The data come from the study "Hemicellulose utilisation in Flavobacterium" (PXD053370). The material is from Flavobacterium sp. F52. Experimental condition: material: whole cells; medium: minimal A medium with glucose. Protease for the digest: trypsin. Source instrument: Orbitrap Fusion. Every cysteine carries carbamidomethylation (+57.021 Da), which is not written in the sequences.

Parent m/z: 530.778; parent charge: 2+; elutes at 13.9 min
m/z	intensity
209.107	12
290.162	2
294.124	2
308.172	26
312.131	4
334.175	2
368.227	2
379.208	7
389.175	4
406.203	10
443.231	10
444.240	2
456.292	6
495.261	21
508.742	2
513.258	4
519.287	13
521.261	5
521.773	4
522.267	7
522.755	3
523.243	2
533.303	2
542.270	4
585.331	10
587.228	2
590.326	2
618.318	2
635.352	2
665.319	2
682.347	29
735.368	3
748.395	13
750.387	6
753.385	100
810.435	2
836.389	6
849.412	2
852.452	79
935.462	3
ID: AHVAYISSGR
Probability correct: 99%
Modified residues: none; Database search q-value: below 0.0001; Protein match: GTP cyclohydrolase 1 (folE, A0AAC9D0S5); Neutral mass: 1059.541 Da; Order not fixed by the main ion series: S7-R10
Assigned peaks: 290.162 = b3-H2O; 308.172 = b3; 334.175 = internal-VAY; 379.208 = b4; 389.175 = y4-NH3; 406.203 = y4; 495.261 = y9++; 519.287 = y5; 521.773 = precursor-H2O++; 522.267 = precursor-NH3++; 542.270 = b5; 665.319 = y6-NH3; 682.347 = y6; 735.368 = y7-H2O; 753.385 = y7; 852.452 = y8
Further peaks fit a co-eluting peptide: SSHYEAPIR [z=2] - 312.131 = b3; 456.292 = y4; 585.331 = y5; 748.395 = y6